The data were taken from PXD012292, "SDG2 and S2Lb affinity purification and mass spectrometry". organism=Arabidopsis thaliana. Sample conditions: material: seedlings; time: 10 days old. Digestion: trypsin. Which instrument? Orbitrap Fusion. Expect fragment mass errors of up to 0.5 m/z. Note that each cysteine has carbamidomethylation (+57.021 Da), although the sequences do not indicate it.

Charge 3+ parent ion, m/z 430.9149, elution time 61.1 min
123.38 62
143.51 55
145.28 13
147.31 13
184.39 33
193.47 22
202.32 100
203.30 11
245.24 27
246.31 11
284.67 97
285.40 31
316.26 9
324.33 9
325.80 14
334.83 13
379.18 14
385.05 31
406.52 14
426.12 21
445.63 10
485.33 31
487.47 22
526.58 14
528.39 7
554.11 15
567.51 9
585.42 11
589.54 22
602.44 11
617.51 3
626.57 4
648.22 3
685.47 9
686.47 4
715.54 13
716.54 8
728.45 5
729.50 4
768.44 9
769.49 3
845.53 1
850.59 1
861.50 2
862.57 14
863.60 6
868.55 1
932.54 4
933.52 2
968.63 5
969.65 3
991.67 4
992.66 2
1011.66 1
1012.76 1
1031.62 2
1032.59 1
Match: IADEFLDKLVK
Probability correct: 99%
Modified residues: none
Calculated mass: 1289.7231 Da
Bonds covered: 10 of 10
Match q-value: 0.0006
Protein match: Aminoaldehyde dehydrogenase ALDH10A9, peroxisomal (ALDH10A9, Q9STS1)
Residues: 306-316
Taxon: Arabidopsis thaliana
Order not fixed by the main ion series: none
Ion assignments:
y1 147.31
y2 246.31
y4 487.47
y9^2 554.11
y5-NH3 585.42
y10^2 589.54
y5 602.44
y6 715.54
y7 862.57
y7 13C 863.60
b8 932.54
b8 13C 933.52
y8 991.67
y8 13C 992.66